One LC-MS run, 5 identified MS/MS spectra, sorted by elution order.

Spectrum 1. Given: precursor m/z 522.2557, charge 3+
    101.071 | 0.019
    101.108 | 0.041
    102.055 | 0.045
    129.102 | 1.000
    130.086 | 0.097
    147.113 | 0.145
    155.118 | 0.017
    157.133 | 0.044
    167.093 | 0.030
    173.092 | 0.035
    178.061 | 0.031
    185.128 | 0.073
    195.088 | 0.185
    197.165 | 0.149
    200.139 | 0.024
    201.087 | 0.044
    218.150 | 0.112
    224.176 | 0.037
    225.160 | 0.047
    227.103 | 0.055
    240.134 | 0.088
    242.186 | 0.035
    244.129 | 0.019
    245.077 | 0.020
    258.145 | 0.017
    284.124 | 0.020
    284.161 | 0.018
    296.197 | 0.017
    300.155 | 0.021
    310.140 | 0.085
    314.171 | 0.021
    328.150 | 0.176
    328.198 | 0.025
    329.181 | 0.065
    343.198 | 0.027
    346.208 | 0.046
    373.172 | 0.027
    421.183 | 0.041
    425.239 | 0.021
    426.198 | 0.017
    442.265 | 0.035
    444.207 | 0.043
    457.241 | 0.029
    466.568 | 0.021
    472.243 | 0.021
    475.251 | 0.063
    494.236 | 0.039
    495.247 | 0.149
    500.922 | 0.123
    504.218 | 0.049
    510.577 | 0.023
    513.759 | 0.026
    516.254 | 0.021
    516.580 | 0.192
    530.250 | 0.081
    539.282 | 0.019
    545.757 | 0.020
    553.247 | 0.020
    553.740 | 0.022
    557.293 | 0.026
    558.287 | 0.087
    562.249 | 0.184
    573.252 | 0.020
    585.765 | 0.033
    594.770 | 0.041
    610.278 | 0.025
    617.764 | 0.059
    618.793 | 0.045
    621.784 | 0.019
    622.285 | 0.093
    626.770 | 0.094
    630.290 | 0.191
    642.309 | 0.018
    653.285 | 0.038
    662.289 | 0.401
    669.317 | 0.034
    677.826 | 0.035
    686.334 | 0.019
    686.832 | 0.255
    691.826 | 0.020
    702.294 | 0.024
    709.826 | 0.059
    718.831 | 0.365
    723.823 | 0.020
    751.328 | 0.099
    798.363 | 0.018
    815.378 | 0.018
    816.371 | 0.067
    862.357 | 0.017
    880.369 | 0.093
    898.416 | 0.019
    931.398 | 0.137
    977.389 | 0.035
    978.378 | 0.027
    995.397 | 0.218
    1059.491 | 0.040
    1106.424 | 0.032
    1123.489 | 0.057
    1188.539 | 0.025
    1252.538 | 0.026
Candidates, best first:
* KLAEKDEEM(ox)EQAK, probability 99%
Chemical formula: C64H109N17O26S | Matched intensity: 78% | Cleavages seen: 12 of 12
Fragment annotation: 147.11 -> y1 | 218.15 -> y2 | 346.21 -> y3 | 475.25 -> y4 | 622.29 -> y5 | 751.33 -> y6 | 880.37 -> y7 | 995.40 -> y8 | 1123.49 -> y9 | 562.25 -> y9++ | 1252.54 -> y10 | 626.77 -> y10++ | 662.29 -> y11++ | 718.83 -> y12++ | 242.19 -> b2 | 442.27 -> b4 | 343.20 -> b6++ | 472.24 -> b8++ | 545.76 -> b9++ | 610.28 -> b10++ | 709.83 -> b12++ | 129.10 -> y1-H2O | 130.09 -> y1-NH3 | 200.14 -> y2-H2O | 328.20 -> y3-H2O | 329.18 -> y3-NH3 | 457.24 -> y4-H2O | 558.29 -> y5-CH4SO | 816.37 -> y7-CH4SO | 862.36 -> y7-H2O | 931.40 -> y8-CH4SO | 977.39 -> y8-H2O | 978.38 -> y8-NH3 | 1059.49 -> y9-CH4SO | 530.25 -> y9-CH4SO++ | 553.25 -> y9-H2O++ | 553.74 -> y9-NH3++ | 1188.54 -> y10-CH4SO | 594.77 -> y10-CH4SO++ | 617.76 -> y10-H2O++ | 630.29 -> y11-CH4SO++ | 653.29 -> y11-H2O++ | 686.83 -> y12-CH4SO++ | 224.18 -> b2-H2O | 225.16 -> b2-NH3 | 296.20 -> b3-NH3 | 425.24 -> b4-NH3 | 101.11 -> a1 | 500.92 -> parent-CH4SO+++ | 516.25 -> parent-H2O+++ | 516.58 -> parent-NH3+++ | 157.13 -> internal LA-CO | 173.09 -> internal AE-CO | 185.13 -> internal LA | 201.09 -> internal AE | 240.13 -> internal EK-H2O | 244.13 -> internal KD | 245.08 -> internal DE | 258.15 -> internal EK | 314.17 -> internal LAE | 373.17 -> internal EKD | 444.21 -> internal AEKD | 101.07 -> immonium Q | 102.06 -> immonium E

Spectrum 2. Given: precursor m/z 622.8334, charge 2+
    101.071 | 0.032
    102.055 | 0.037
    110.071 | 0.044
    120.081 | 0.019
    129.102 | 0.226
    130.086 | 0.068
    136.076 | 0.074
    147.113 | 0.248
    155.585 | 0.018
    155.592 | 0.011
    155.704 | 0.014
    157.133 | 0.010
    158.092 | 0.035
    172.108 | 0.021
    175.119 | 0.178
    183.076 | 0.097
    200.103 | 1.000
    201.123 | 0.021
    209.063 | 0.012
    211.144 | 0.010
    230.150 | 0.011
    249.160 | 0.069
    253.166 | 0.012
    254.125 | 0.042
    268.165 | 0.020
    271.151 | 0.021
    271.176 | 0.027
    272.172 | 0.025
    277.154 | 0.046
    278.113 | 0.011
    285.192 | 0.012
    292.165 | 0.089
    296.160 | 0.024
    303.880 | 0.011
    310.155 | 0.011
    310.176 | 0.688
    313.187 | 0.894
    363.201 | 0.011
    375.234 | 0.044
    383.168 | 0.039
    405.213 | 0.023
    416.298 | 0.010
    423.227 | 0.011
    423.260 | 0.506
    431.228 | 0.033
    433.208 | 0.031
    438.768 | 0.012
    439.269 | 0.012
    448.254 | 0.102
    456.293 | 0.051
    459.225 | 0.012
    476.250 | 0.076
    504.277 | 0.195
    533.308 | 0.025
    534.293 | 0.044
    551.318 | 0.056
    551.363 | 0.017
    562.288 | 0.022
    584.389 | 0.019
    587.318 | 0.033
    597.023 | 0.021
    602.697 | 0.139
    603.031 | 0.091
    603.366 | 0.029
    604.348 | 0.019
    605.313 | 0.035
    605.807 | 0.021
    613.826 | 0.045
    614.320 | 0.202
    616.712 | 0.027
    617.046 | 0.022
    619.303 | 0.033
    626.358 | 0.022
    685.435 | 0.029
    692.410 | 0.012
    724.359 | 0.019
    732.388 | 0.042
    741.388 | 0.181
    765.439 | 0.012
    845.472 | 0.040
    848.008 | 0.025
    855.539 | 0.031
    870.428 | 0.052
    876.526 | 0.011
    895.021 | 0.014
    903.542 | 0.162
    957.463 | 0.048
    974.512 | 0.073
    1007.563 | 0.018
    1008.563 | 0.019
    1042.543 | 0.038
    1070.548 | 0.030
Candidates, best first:
* NREILDESLR, probability 99%
Chemical formula: C51H89N17O19 | Matched intensity: 20% | Cleavages seen: 8 of 9 | Taxon: Homo sapiens
Fragment annotation: 175.12 -> y1 | 375.23 -> y3 | 504.28 -> y4 | 619.30 -> y5 | 310.16 -> y5++ | 732.39 -> y6 | 845.47 -> y7 | 974.51 -> y8 | 271.15 -> b2 | 626.36 -> b5 | 741.39 -> b6 | 870.43 -> b7 | 957.46 -> b8 | 1070.55 -> b9 | 158.09 -> y1-NH3 | 271.18 -> y2-NH3 | 254.13 -> b2-NH3 | 383.17 -> b3-NH3 | 724.36 -> b6-NH3 | 613.83 -> parent-H2O++ | 614.32 -> parent-NH3++ | 102.06 -> immonium E

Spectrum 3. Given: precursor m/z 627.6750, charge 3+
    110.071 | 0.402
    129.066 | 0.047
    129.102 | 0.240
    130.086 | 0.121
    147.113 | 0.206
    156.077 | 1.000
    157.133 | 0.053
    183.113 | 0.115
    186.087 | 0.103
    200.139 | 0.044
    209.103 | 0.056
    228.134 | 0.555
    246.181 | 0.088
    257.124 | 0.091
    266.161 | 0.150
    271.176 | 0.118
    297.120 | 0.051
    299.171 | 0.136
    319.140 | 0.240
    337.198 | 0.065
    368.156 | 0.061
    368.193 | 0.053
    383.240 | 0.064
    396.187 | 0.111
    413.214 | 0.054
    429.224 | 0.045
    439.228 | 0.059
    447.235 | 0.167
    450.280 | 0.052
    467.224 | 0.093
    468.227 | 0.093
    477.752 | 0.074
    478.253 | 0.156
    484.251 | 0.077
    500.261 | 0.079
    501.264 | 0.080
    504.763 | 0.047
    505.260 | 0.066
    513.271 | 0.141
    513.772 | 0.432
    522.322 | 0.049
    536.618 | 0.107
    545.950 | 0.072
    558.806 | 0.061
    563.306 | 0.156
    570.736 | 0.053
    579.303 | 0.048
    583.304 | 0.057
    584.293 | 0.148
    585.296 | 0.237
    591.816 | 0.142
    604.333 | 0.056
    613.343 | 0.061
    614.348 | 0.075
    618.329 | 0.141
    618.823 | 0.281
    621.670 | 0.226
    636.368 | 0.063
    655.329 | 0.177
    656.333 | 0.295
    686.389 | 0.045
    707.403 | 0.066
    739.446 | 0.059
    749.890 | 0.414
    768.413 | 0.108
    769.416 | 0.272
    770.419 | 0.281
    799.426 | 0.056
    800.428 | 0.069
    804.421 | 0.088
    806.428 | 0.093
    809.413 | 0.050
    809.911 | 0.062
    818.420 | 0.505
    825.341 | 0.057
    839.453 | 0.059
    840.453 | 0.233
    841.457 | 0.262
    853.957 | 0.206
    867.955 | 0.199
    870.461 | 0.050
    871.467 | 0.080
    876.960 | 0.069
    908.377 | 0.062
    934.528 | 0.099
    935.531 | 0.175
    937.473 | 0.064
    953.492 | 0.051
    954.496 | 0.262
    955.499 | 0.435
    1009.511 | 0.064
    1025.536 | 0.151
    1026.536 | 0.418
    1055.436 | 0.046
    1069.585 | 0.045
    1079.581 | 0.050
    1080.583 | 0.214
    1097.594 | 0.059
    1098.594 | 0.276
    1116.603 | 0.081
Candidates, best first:
* LREIVGASTNWRDHVK, probability 90%
Chemical formula: C82H133N27O24 | Matched intensity: 27% | Cleavages seen: 6 of 15 | Taxon: Homo sapiens
Fragment annotation: 147.11 -> y1 | 246.18 -> y2 | 383.24 -> y3 | 840.45 -> y6 | 954.50 -> y7 | 477.75 -> y7++ | 739.45 -> b7 | 749.89 -> b13++ | 818.42 -> b14++ | 867.96 -> b15++ | 129.10 -> y1-H2O | 130.09 -> y1-NH3 | 937.47 -> y7-NH3 | 809.41 -> b14-H2O++ | 809.91 -> b14-NH3++ | 621.67 -> parent-H2O+++ | 228.13 -> internal VGA | 110.07 -> immonium H

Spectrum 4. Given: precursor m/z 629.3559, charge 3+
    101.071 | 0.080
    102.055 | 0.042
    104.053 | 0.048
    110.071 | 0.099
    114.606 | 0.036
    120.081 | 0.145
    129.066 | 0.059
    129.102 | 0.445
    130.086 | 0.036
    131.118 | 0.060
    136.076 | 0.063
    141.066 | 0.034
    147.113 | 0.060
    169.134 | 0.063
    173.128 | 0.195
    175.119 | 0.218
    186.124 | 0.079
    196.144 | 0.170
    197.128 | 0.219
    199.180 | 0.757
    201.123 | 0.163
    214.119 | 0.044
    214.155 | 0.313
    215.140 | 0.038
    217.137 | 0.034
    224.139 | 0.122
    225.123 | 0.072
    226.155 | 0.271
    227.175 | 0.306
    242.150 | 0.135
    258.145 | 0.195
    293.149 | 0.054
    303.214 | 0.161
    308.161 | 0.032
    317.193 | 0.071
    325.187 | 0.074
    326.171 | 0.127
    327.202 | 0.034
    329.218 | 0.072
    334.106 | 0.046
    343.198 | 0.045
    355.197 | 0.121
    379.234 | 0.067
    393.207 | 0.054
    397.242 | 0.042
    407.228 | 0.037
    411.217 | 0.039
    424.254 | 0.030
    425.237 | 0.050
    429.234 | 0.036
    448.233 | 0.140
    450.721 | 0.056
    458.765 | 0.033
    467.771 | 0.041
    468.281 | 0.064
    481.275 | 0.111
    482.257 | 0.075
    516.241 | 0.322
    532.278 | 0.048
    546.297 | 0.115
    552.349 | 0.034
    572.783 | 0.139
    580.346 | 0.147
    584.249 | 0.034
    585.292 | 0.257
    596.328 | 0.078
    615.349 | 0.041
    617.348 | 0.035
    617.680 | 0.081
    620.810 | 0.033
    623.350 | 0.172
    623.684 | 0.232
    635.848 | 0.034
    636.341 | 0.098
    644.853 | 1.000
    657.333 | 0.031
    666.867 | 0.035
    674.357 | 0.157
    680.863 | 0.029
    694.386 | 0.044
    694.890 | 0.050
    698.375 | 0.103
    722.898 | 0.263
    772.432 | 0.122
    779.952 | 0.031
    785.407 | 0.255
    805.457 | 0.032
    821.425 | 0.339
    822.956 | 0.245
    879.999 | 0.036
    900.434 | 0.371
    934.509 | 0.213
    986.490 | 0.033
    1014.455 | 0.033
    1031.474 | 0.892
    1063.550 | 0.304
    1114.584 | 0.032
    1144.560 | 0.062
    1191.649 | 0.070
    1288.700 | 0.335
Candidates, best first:
* QLTVGVPKEIFQNEKR, probability 99%
Chemical formula: C84H140N24O25 | Matched intensity: 55% | Cleavages seen: 13 of 15 | Taxon: Homo sapiens
Fragment annotation: 175.12 -> y1 | 303.21 -> y2 | 546.30 -> y4 | 674.36 -> y5 | 821.43 -> y6 | 411.22 -> y6++ | 934.51 -> y7 | 1063.55 -> y8 | 532.28 -> y8++ | 1191.65 -> y9 | 596.33 -> y9++ | 1288.70 -> y10 | 644.85 -> y10++ | 694.39 -> y11++ | 722.90 -> y12++ | 772.43 -> y13++ | 822.96 -> y14++ | 242.15 -> b2 | 343.20 -> b3 | 657.33 -> y5-NH3 | 635.85 -> y10-H2O++ | 636.34 -> y10-NH3++ | 224.14 -> b2-H2O | 225.12 -> b2-NH3 | 325.19 -> b3-H2O | 326.17 -> b3-NH3 | 424.25 -> b4-H2O | 425.24 -> b4-NH3 | 481.28 -> b5-H2O | 482.26 -> b5-NH3 | 580.35 -> b6-H2O | 467.77 -> b9-H2O++ | 101.07 -> a1 | 214.16 -> a2 | 623.35 -> parent-H2O+++ | 623.68 -> parent-NH3+++ | 169.13 -> internal VP-CO | 173.13 -> internal TV-CO | 197.13 -> internal VP | 201.12 -> internal TV | 215.14 -> internal LT | 226.16 -> internal PK | 258.15 -> internal KE | 355.20 -> internal PKE | 468.28 -> internal PKEI | 615.35 -> internal PKEIF | 102.06 -> immonium E | 120.08 -> immonium F | 694.89 -> y11++ isotope

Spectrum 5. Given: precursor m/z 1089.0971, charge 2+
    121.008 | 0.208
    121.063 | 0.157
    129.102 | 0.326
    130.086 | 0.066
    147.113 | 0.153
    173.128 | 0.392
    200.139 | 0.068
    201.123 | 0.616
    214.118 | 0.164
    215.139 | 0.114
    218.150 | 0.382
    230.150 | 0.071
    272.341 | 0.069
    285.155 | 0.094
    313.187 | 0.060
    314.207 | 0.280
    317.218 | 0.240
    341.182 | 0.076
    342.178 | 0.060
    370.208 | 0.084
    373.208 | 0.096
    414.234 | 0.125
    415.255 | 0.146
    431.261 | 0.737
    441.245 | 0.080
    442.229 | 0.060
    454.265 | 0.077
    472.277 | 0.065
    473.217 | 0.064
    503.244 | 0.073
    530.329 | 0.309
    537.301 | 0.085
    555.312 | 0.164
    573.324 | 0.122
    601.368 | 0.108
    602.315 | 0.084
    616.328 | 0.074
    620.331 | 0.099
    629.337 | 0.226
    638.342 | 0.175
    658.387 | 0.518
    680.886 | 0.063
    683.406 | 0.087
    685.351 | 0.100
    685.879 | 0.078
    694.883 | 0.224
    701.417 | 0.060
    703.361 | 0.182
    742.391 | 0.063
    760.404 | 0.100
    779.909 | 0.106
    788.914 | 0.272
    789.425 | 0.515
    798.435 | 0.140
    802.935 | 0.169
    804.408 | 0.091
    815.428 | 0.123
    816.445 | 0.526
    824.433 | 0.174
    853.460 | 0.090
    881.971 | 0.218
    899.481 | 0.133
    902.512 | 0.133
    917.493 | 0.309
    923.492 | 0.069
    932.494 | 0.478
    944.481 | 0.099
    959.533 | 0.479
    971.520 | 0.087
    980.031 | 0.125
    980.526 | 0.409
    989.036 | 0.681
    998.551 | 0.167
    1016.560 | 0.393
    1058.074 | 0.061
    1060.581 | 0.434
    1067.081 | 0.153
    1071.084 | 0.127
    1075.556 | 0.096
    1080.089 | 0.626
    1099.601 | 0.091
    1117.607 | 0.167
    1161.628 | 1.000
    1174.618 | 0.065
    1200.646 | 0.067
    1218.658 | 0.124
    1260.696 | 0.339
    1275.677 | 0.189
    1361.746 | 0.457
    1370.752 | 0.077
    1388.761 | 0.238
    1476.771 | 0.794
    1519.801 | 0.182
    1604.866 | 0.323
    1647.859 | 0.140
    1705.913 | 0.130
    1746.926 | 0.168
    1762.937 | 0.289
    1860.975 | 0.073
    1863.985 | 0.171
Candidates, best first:
* TVLTGTKDTVTTGLMGAVNVAK, probability 99%
Chemical formula: C93H165N25O32S | Matched intensity: 89% | Cleavages seen: 20 of 21 | Taxon: Homo sapiens
Fragment annotation: 147.11 -> y1 | 218.15 -> y2 | 317.22 -> y3 | 431.26 -> y4 | 530.33 -> y5 | 601.37 -> y6 | 658.39 -> y7 | 789.43 -> y8 | 902.51 -> y9 | 959.53 -> y10 | 1060.58 -> y11 | 1161.63 -> y12 | 1260.70 -> y13 | 1361.75 -> y14 | 1476.77 -> y15 | 1604.87 -> y16 | 802.94 -> y16++ | 1705.91 -> y17 | 853.46 -> y17++ | 1762.94 -> y18 | 881.97 -> y18++ | 1863.99 -> y19 | 932.49 -> y19++ | 989.04 -> y20++ | 201.12 -> b2 | 314.21 -> b3 | 415.26 -> b4 | 472.28 -> b5 | 573.32 -> b6 | 701.42 -> b7 | 816.45 -> b8 | 917.49 -> b9 | 1016.56 -> b10 | 1117.61 -> b11 | 1218.66 -> b12 | 1275.68 -> b13 | 638.34 -> b13++ | 1388.76 -> b14 | 694.88 -> b14++ | 1519.80 -> b15 | 760.40 -> b15++ | 788.91 -> b16++ | 1647.86 -> b17 | 824.43 -> b17++ | 1746.93 -> b18 | 1860.98 -> b19 | 980.53 -> b20++ | 129.10 -> y1-H2O | 130.09 -> y1-NH3 | 200.14 -> y2-H2O | 414.23 -> y4-NH3 | 923.49 -> y19-H2O++ | 980.03 -> y20-H2O++ | 454.27 -> b5-H2O | 555.31 -> b6-H2O | 683.41 -> b7-H2O | 798.44 -> b8-H2O | 899.48 -> b9-H2O | 998.55 -> b10-H2O | 1099.60 -> b11-H2O | 1200.65 -> b12-H2O | 629.34 -> b13-H2O++ | 1370.75 -> b14-H2O | 685.88 -> b14-H2O++ | 779.91 -> b16-H2O++ | 815.43 -> b17-H2O++ | 971.52 -> b20-H2O++ | 173.13 -> a2 | 1080.09 -> parent-H2O++ | 214.12 -> internal VN | 215.14 -> internal LT | 230.15 -> internal TK | 285.16 -> internal AVN | 313.19 -> internal VNV | 342.18 -> internal GAVN | 373.21 -> internal LTGT

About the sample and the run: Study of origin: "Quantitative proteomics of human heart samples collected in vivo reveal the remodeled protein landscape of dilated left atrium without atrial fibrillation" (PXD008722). Sample source (organism): Homo sapiens. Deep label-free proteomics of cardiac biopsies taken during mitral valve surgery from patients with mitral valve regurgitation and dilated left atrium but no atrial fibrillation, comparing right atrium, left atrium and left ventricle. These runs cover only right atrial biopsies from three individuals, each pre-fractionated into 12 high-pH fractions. Enzyme: trypsin. Setup: Q Exactive, HCD.